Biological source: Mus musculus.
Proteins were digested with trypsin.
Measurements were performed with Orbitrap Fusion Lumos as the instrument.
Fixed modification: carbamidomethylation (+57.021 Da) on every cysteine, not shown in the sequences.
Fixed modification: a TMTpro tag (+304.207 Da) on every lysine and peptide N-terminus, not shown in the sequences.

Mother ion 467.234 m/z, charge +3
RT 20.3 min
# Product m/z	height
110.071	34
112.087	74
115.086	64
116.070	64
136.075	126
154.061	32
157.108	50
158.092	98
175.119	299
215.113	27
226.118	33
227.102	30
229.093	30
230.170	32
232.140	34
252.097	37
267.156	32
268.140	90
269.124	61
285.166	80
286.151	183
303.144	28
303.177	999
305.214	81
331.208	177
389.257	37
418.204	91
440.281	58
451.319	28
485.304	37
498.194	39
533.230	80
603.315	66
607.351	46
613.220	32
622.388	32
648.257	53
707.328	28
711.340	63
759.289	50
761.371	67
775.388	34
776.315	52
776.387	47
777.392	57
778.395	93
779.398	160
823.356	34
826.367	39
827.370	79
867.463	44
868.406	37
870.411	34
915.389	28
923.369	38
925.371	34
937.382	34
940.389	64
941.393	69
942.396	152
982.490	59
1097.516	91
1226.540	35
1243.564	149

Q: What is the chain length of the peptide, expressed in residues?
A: 8 residues in total.

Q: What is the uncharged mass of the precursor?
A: First m/z − 1.00728, then × 3: 1398.680 Da.

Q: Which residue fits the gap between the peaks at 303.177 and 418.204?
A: Peak-to-peak difference 115.027; matches aspartate (D), residue mass 115.027.

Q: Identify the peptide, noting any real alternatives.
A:
* YRQDDDQR (prob. 99%)

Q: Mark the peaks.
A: 112.09 is imm R-NH3; 136.08 is imm Y; 157.11 is y1-H2O; 158.09 is y1-NH3; 175.12 is y1; 285.17 is y2-H2O; 286.15 is y2-NH3; 303.18 is y2; 305.21 is intact tag; 418.20 is y3; 440.28 is a1; 533.23 is y4; 607.35 is b2-NH3; 648.26 is y5; 759.29 is y6-NH3; 776.32 is y6; 867.46 is b4; 915.39 is y7-NH3; 982.49 is b5; 1097.52 is b6

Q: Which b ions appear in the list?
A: b4, b5 and b6.

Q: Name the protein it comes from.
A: Staphylococcal nuclease domain-containing protein 1 (Snd1, Q78PY7), residues 465 to 472.

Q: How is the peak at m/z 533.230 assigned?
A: The ion observed at m/z 533.230 is y4. It represents the last 4 residues (DDQR), charge 1+.